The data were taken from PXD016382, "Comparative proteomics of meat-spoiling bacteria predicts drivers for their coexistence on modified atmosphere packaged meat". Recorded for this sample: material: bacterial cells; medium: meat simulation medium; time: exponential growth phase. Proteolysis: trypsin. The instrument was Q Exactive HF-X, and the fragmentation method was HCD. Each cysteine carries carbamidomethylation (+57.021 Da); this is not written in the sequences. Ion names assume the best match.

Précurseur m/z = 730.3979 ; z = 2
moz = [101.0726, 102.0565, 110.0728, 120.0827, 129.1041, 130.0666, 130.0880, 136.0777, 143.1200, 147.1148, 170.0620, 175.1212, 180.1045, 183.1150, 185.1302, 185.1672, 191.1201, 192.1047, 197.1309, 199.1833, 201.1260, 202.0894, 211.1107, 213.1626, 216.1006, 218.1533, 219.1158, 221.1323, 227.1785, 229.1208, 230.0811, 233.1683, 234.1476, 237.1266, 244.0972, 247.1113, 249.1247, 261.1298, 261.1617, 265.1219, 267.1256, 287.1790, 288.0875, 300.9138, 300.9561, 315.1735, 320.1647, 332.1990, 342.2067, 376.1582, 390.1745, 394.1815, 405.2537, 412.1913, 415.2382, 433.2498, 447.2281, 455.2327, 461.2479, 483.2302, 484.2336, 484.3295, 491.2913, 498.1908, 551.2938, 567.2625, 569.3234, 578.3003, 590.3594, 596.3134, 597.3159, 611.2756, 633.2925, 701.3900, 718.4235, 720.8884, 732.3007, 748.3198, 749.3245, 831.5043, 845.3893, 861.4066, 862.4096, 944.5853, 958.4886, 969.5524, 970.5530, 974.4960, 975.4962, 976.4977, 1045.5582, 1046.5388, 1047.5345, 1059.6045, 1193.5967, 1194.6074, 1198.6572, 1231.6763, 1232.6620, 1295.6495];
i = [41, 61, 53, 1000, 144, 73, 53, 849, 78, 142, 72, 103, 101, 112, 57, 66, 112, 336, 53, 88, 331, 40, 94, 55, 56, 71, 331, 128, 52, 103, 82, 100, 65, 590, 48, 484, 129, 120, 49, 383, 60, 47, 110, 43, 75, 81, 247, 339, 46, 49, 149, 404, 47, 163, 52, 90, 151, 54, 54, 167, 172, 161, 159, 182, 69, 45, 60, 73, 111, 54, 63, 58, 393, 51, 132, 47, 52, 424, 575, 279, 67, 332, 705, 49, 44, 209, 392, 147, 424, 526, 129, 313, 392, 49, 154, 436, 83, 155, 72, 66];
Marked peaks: {"y(1)": 147.1148, "y(2)": 234.1476, "y(5)": 491.2913, "y(6)": 590.3594, "y(7)": 718.4235, "y(8)": 831.5043, "y(9)": 944.5853, "y(10)": 1059.6045, "y(12)": 1231.6763, "b(2)": 229.1208, "y(1)-H2O": 129.1041, "y(1)-NH3": 130.0880, "y(7)-NH3": 701.3900, "b(2)-H2O": 211.1107, "b(5)-H2O": 498.1908, "b(6)-H2O": 611.2756, "b(13)-H2O": 1295.6495, "a(1)": 102.0565, "a(2)": 201.1260, "imm(Q)": 101.0726}
Sequences that fit: {"EVGN(deam)DILQVSGLSK": "90%"}
Mods: deamidation on N4
Elemental formula: C62H106N16O24
Monoisotopic mass: 1458.7566 Da
Explained intensity: 13%
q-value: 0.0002
Protein: ABC transporter ATP-binding protein (ykpA, A0A1D2KY73)
Observed mass: 1458.781 Da